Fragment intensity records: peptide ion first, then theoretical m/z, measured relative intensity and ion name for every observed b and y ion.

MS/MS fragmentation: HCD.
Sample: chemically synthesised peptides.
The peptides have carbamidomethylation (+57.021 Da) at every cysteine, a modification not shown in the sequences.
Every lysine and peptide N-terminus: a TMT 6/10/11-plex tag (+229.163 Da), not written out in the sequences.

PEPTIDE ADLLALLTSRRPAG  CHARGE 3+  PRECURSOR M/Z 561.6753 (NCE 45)
244.129 18 y3
301.207 15 b1
322.185 2 y6++
372.709 2 y7++
400.230 14 y4
416.234 86 b2
429.251 2 y8++
485.793 2 y9++
521.312 4 y10++
529.318 100 b3
556.331 3 y5
577.854 3 y11++
634.396 17 y12++
642.402 82 b4
691.909 2 y13++
713.440 73 b5
744.411 5 y7
826.524 15 b6
857.495 4 y8
970.579 2 y9
1041.616 5 y10

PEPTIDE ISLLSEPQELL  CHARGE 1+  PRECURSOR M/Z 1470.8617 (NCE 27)
343.254 5 b1
430.286 4 b2
543.370 11 b3
599.340 12 y5
656.454 25 b4
743.486 15 b5
872.529 100 b6
928.499 1 y8
969.582 3 b7
1097.640 6 b8
1128.615 2 y10
1226.683 17 b9
1339.767 22 b10

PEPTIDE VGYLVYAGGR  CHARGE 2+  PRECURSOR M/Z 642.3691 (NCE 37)
175.119 52 y1
232.140 4 y2
289.162 11 y3
329.239 45 b1
360.199 14 y4
386.260 22 b2
523.262 18 y5
549.323 54 b3
622.331 20 y6
662.407 88 b4
735.415 20 y7
761.476 90 b5
898.478 15 y8
924.539 31 b6
955.500 100 y9
995.576 14 b7
1052.598 10 b8

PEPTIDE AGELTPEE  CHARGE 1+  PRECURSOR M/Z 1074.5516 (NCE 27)
301.207 4 b1
358.229 2 b2
374.156 6 y3
475.203 2 y4
487.271 17 b3
600.355 30 b4
701.403 100 b5
927.498 13 b7

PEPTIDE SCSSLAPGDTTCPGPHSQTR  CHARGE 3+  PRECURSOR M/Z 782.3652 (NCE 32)
175.119 3 y1
276.167 4 y2
363.188 3 y6++
440.225 45 y8++
491.257 7 y4
520.241 17 y9++
621.288 7 y11++
628.316 4 y5
651.297 17 b4
678.802 4 y12++
725.369 10 y6
755.839 37 y14++
764.381 35 b5
782.390 91 y7
835.418 100 b6
879.443 74 y8
927.919 3 b16++
1039.474 13 y9
1104.519 8 b9
1140.521 5 y10

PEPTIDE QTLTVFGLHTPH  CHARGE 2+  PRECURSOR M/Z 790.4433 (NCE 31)
156.077 100 y1
253.130 75 y2
354.177 9 y3
358.229 7 b1
459.276 3 b2
491.236 3 y4
572.361 6 b3
613.858 24 b9++
664.382 43 b10++
673.408 10 b4
712.909 11 b11++
772.477 19 b5
919.545 13 b6
976.567 25 b7
1089.651 33 b8
1226.709 15 b9
1327.757 18 b10

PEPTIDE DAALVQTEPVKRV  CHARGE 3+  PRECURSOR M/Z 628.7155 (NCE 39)
274.187 5 y2
316.226 2 y3++
345.197 29 b1
414.287 37 y5++
416.234 28 b2
478.808 3 y6++
487.271 77 b3
593.361 7 y8++
600.355 100 b4
631.445 2 y3
642.896 5 y9++
699.424 44 b5
734.956 4 y11++
770.475 8 y12++
827.566 15 y5
928.530 5 b7
956.609 5 y6
1057.657 11 y7
1185.715 10 y8
1284.784 6 y9

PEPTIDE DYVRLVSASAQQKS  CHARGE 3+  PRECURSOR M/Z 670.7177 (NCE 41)
345.197 100 b1
382.219 74 b4++
463.308 82 y2
508.260 86 b2
531.811 17 b7++
567.329 17 b8++
591.366 55 y3
607.329 48 b3
610.845 35 b9++
624.361 35 y10++
646.364 21 b10++
702.412 42 y11++
710.393 53 b11++
719.425 56 y4
774.423 27 b12++
790.462 39 y5
833.478 58 y13++
877.494 53 y6
948.531 21 y7
1035.563 36 y8
1133.652 20 b8
1419.779 18 b11

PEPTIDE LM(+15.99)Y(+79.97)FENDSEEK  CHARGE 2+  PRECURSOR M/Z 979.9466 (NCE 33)
343.254 63 b1
376.276 87 y1
490.290 17 b2
505.318 40 y2
634.361 13 y3
721.393 100 y4
733.319 10 b3
836.420 13 y5
950.463 29 y6
1009.430 8 b5
1079.505 11 y7
1226.574 18 y8
1238.500 21 b7
1469.604 12 y9
1583.617 5 b10
1616.639 6 y10

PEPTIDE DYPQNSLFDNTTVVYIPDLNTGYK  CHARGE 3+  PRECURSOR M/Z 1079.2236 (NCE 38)
345.197 24 b1
376.276 83 y1
508.260 33 b2
539.339 16 y2
596.361 36 y3
697.408 29 y4
733.372 24 b4
811.451 18 y5
847.415 19 b5
924.535 28 y6
934.447 29 b6
1047.531 65 b7
1136.615 100 y8
1194.599 17 b8
1309.626 10 b9

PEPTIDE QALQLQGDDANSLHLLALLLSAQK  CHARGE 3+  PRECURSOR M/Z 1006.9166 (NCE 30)
358.229 9 b1
376.276 27 y1
429.266 7 b2
504.334 30 y2
542.350 11 b3
575.371 37 y3
662.403 90 y4
670.409 16 b4
718.464 11 y11++
775.488 77 y5
783.493 13 b5
860.944 98 b14++
888.572 61 y6
911.062 5 y15++
911.551 20 b6
917.486 81 b15++
968.573 10 b7
974.029 79 b16++
1001.656 48 y7
1009.547 100 b17++
1054.599 3 y18++
1066.089 74 b18++
1072.693 61 y8
1083.600 13 b8
1118.629 2 y19++
1122.631 50 b19++
1175.171 3 y20++
1179.173 26 b20++
1185.777 57 y9
1198.627 16 b9
1222.689 10 b21++
1239.200 2 y21++
1258.208 2 b22++
1269.664 6 b10
1295.742 2 y22++
1298.861 27 y10
1322.237 6 b23++
1331.260 3 y23++
1383.707 6 b11
1435.920 13 y11
1470.739 9 b12
1583.823 25 b13

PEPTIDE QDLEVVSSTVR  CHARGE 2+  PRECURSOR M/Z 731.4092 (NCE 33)
175.119 62 y1
274.187 5 y2
358.229 33 b1
375.235 3 y3
473.256 100 b2
549.299 12 y5
586.340 21 b3
648.367 16 y6
715.382 70 b4
747.436 29 y7
814.451 78 b5
876.479 23 y8
913.519 40 b6
989.563 100 y9
1000.551 17 b7
1087.583 13 b8
1104.589 60 y10
1188.631 12 b9
1287.699 14 b10